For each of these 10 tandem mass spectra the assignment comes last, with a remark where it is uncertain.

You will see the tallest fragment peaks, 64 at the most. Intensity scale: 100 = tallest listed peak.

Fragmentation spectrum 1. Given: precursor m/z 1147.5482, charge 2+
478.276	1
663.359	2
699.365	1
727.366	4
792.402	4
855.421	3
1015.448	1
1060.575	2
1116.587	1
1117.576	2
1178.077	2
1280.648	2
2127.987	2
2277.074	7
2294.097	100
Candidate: PAVDTSGVQC[+57.0215]YGPGIEGQGVFR, probable, 90%
Monoisotopic mass: 2293.0797 Da
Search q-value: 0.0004
Protein: Filamin-A (FLNA, P21333)
Observed mass: 2293.082 Da
Termini: one end was not made by the enzyme
Labelled peaks:
mz,ion
478.276,y4
663.359,y6 +GQ
792.402,y7 +E
1116.587,y11
727.366,b8
855.421,b9 +Q
1015.448,b10 +C[+57.0215]
699.365,a8
2294.097,precursor

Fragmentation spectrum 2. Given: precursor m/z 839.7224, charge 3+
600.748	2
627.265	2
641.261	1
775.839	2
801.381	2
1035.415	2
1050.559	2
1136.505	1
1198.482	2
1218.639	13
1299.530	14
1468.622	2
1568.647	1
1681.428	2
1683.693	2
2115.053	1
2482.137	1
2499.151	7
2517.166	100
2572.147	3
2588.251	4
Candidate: DN[+0.9840]GDGTHTVHYTPATDGPYTVAVK, likely, 80%
Observed mass: 2516.145 Da
Labelled peaks:
mz,ion
1050.559,y10
1218.639,y12 +PA
2115.053,y20
801.381,y23+++ +N[+0.9840]GD
1035.415,b10
1198.482,b11 +Y
1299.530,b12 +T
1568.647,b15 +PAT
1683.693,b16 +D
1136.505,b22++
641.261,b12-H2O++
775.839,b15-H2O++
2517.166,precursor

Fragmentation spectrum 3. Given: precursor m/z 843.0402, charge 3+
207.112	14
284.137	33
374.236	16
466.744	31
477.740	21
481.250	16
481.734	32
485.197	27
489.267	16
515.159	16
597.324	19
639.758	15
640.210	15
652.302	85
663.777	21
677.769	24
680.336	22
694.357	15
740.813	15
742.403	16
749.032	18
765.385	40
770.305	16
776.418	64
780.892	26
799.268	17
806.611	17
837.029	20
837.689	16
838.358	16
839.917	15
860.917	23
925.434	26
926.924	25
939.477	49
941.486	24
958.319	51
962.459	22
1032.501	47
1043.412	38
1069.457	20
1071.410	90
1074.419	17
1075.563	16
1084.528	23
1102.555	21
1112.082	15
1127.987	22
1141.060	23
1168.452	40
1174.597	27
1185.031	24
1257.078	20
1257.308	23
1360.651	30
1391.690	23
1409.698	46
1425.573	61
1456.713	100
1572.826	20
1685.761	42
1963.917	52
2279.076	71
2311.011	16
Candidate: SGAGTEDSAC[+57.0215]IPWAYYSTVDQVK + a sodium ion in place of a proton (+21.982 Da) (site open), possible, 40%
Observed mass: 2526.099 Da
Labelled peaks:
mz,ion
374.236,y3 +QVK
489.267,y4 +D
776.418,y7 +STV
939.477,y8 +Y
1102.555,y9 +Y
680.336,y11++ +WA
1456.713,y12 +P
1127.987,y19++
640.210,b7
958.319,b10 +SAC[+57.0215]
1071.410,b11 +I
1168.452,b12 +P
1425.573,b14 +WA
1084.528,y9-H2O
1043.412,a11
837.029,precursor-H2O+++

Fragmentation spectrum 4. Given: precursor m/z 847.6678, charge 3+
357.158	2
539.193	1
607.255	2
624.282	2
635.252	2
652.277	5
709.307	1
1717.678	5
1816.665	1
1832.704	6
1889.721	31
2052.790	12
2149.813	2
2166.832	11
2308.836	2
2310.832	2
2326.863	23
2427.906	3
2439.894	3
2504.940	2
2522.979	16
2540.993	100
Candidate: LTC[+57.0215]NYGN[+0.9840]GGC[+57.0215]QHTC[+57.0215]DDTEQGPR, probable, 85%
Monoisotopic mass: 2539.9751 Da
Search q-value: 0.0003
Protein: Signal peptide, CUB and EGF-like domain-containing protein 3 (SCUBE3, Q8IX30)
Observed mass: 2539.982 Da
Labelled peaks:
mz,ion
1717.678,y15
1832.704,y16 +N[+0.9840]
1889.721,y17 +G
2052.790,y18 +Y
2166.832,y19 +N
2326.863,y20 +C[+57.0215]
2427.906,y21 +T
652.277,b5
709.307,b6 +G
2149.813,y19-NH3
2308.836,y20-H2O
357.158,b3-H2O
635.252,b5-NH3
624.282,a5
2540.993,precursor
539.193,internal TC[+57.0215]NY

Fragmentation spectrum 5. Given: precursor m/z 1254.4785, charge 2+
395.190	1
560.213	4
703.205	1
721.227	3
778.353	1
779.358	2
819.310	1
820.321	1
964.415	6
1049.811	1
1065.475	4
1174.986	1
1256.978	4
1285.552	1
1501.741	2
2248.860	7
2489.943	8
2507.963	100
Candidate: C[+57.0215]VN[+0.9840]GQC[+57.0215]VC[+57.0215]DEGYTGEDC[+57.0215]SQLR, likely, 80%; or C[+57.0215]VNGQ[+0.9840]C[+57.0215]VC[+57.0215]DEGYTGEDC[+57.0215]SQLR, unlikely, 5%
Protein: Tenascin (TNC, P24821)
Observed mass: 2506.942 Da
Labelled peaks, assuming the first:
mz,ion
778.353,y6
964.415,y8 +GE
1065.475,y9 +T
1285.552,y11 +GY
2248.860,y19
560.213,b5
819.310,b7 +C[+57.0215]V
2507.963,precursor

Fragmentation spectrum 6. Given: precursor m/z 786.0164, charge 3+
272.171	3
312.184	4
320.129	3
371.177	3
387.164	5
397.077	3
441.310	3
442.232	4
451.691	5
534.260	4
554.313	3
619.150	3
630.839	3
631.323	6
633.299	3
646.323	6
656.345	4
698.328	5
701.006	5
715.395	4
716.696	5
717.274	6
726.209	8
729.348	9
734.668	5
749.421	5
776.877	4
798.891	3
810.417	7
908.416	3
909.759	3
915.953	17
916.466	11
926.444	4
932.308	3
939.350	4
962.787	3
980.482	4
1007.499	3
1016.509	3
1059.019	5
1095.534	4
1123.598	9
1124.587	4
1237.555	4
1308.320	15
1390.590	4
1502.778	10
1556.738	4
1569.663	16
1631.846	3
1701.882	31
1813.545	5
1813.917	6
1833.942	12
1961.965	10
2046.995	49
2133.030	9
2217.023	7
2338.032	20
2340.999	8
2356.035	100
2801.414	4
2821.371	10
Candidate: C[+119.0041]SSEEAQLEHAELQEQLHR, probable, 85%
Monoisotopic mass: 2355.0220 Da
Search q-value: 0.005
Protein: FYVE and coiled-coil domain-containing protein 1 (FYCO1, Q9BQS8)
Observed mass: 2355.027 Da
Labelled peaks:
mz,ion
312.184,y2 +HR
810.417,y6
1123.598,y9 +AEL
1502.778,y12 +LEH
1701.882,y14 +AQ
915.953,y15++ +E
980.482,y16++ +E
2046.995,y17 +S
397.077,b3 +C[+119.0041]SS
726.209,b6 +EEA
717.274,b12++
1813.917,y15-NH3
1059.019,y18-NH3++
2356.035,precursor
442.232,internal EAQL

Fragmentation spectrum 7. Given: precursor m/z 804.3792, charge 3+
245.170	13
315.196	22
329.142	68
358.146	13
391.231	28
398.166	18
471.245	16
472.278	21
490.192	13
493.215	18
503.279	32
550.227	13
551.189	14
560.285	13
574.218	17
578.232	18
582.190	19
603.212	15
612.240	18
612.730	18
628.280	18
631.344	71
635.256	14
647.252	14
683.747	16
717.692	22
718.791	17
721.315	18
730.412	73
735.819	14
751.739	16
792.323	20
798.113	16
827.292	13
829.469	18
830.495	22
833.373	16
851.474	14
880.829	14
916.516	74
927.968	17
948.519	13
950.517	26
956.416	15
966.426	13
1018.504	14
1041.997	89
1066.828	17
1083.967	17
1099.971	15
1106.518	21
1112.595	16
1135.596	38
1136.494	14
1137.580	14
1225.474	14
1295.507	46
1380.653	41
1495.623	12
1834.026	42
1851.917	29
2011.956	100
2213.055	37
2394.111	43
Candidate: AQEAC[+57.0215]GPLEMDSALSVVQNLEK plus a sodium ion in place of a proton (+21.982 Da), site not determined, possible, 40%
Observed mass: 2410.116 Da
Labelled peaks:
mz,ion
503.279,y4
631.344,y5 +Q
730.412,y6 +V
916.516,y8 +SV
1851.917,y17
2011.956,y18 +C[+57.0215]
1041.997,y19++ +A
1106.518,y20++ +E
329.142,b3 +AQE
956.416,b9
1495.623,b14

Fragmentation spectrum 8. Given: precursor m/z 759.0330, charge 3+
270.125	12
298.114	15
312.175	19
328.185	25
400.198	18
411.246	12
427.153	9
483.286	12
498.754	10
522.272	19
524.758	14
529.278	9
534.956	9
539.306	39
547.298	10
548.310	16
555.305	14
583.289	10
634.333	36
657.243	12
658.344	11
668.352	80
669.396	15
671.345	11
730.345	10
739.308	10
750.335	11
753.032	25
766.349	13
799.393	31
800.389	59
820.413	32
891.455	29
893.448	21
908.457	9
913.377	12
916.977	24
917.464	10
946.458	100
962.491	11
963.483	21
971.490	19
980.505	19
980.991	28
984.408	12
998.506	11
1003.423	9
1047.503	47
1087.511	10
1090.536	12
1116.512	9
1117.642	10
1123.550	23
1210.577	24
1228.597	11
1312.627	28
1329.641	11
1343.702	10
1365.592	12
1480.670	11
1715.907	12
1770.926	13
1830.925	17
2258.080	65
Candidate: EWEN[+0.9840]NKEALLTFMEQVHR, possible, 55%; or EWENN[+0.9840]KEALLTFMEQVHR, possible, 40%
Protein: Adipocyte enhancer-binding protein 1 (AEBP1, Q8IUX7)
Observed mass: 2274.077 Da
Labelled peaks, assuming the first:
mz,ion
312.175,y2 +HR
411.246,y3 +V
539.306,y4 +Q
668.352,y5 +E
799.393,y6 +M
400.198,y6++
946.458,y7 +F
1047.503,y8 +T
1715.907,y14
1830.925,y15 +N[+0.9840]
1228.597,b10
1329.641,b11 +T
522.272,y4-NH3
971.490,y16-H2O++
298.114,b2-H2O
913.377,b7-H2O
984.408,b8-H2O
1210.577,b10-H2O
1312.627,b11-NH3
730.345,b12-NH3++
753.032,precursor-H2O+++

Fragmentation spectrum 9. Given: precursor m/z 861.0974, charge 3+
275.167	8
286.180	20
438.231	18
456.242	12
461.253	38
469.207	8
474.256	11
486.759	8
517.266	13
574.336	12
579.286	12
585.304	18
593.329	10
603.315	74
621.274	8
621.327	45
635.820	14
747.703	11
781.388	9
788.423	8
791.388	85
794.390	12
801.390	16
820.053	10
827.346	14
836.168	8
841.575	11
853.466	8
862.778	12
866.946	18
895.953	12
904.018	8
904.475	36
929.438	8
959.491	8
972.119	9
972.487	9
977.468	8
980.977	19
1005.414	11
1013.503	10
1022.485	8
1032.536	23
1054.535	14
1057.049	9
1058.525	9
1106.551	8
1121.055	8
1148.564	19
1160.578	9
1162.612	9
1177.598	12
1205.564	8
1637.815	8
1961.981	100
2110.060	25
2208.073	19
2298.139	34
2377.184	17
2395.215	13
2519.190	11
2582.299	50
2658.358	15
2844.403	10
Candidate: SVVSTFPMGSTVLDQQLGC[+57.0215]LWQK, confident, 99%
Monoisotopic mass: 2580.2716 Da
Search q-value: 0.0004
Protein: WD repeat-containing protein 1 (WDR1, O75083)
Observed mass: 2580.270 Da
Termini: one end was not made by the enzyme
Labelled peaks:
mz,ion
275.167,y2 +QK
461.253,y3 +W
574.336,y4 +L
791.388,y6 +GC[+57.0215]
904.475,y7 +L
1032.536,y8 +Q
1160.578,y9 +Q
866.946,y15++
980.977,y17++ +PM
1054.535,y18++ +F
1148.564,y20++ +ST
2395.215,y21 +V
286.180,b3 +SVV
474.256,b5 +ST
621.327,b6 +F
972.487,y17-NH3++
2377.184,y21-H2O
456.242,b5-H2O
603.315,b6-H2O
593.329,a6

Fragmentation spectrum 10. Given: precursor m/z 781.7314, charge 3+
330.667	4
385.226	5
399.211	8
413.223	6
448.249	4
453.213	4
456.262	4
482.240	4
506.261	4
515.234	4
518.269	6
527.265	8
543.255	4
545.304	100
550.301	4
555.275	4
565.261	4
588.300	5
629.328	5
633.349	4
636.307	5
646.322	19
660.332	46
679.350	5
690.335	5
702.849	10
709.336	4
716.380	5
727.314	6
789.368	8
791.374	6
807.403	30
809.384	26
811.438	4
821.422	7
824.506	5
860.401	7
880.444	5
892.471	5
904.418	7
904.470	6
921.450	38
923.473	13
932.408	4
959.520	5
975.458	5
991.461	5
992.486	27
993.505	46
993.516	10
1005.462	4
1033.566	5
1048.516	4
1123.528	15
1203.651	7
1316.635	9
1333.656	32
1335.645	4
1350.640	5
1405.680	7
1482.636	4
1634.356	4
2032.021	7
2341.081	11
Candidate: MLTATQYIAP[+15.9949]LMANFDPSVSR via the M+1 peak, likely, 80%; or MLTATQYIAPLM[+15.9949]ANFDPSVSR via the M+1 peak, unlikely, 5%
Protein: Plexin domain-containing protein 2 (PLXDC2, Q6UX71)
Observed mass: 2342.172 Da (M+1 peak)
Labelled peaks, assuming the first:
mz,ion
448.249,y4
545.304,y5 +P
660.332,y6 +D
330.667,y6++
807.403,y7 +F
921.450,y8 +N
992.486,y9 +A
1123.528,y10 +M
518.269,b5
646.322,b6 +Q
809.384,b7 +Y
993.505,b9 +IA
904.418,y8-NH3
975.458,y9-NH3
399.211,b4-H2O
791.374,b7-H2O
904.470,b8-H2O
1333.656,b12-NH3
506.261,internal TQYI

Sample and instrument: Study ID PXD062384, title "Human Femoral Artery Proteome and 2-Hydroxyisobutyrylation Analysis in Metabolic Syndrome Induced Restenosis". Species of origin: Homo sapiens. The study examines how metabolic syndrome relates to restenosis after stenting in peripheral arterial disease, profiling the proteome and lysine 2-hydroxyisobutyrylation (Khib) in human femoral artery tissue. Whole-proteome and Khib-modified peptide analyses were performed on restenotic vessels from patients with and without metabolic syndrome. The protease here was trypsin. Spectra from timsTOF Pro. Fragment m/z values are singly charged equivalents where a charge could be assigned, and as recorded otherwise.